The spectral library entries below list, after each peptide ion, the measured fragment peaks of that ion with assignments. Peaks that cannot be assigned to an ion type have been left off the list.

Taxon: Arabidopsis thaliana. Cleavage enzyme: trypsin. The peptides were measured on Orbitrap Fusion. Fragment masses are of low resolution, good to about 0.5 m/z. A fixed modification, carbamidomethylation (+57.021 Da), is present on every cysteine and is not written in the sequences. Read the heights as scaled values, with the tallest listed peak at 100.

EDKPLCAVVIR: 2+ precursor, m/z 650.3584
(175.15 18) [y1]|(288.30 10) [y2]|(355.32 11) [b3-H2O]|(373.31 9) [b3]|(387.36 8) [y3]|(464.53 18) [y8++]|(486.45 7) [y4]|(528.61 36) [y9++]|(557.47 9) [y5]|(586.29 14) [y10++]|
(641.29 100) [precursor-H2O++]|(717.44 15) [y6]|(830.49 11) [y7]|(927.61 91) [y8]|(928.59 44) [y8 M+1]
How sure: 99%